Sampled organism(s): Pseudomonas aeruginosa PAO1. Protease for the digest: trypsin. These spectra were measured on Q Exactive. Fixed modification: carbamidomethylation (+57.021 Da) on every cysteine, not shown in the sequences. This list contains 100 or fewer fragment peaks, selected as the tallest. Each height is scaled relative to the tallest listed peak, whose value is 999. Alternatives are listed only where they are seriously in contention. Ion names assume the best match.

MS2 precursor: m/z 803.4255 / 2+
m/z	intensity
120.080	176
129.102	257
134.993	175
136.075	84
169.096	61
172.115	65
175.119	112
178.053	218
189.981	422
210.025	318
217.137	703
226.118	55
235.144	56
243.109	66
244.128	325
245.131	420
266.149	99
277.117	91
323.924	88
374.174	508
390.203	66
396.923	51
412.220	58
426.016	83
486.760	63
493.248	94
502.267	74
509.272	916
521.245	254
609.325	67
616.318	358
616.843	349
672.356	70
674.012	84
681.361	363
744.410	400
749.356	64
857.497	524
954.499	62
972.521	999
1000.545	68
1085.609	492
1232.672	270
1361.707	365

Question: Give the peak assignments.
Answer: immonium F at 120.080, y1 at 175.119, a2 at 217.137, int NQ at 243.109, b2 at 245.131, int EF at 277.117, b3 at 374.174, int IEF at 390.203, y8²⁺ at 486.760, a4 at 493.248, y4 at 502.267, b4 at 521.245, y5 at 616.318, y10²⁺ at 616.843, y11-H2O²⁺ at 672.356, y11²⁺ at 681.361, y6 at 744.410, b6 at 749.356, y7 at 857.497, y8-H2O at 954.499, y8 at 972.521, y9 at 1085.609, y10 at 1232.672, y11 at 1361.707

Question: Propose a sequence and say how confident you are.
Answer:
1. MIEFIDLKNQQAR, very high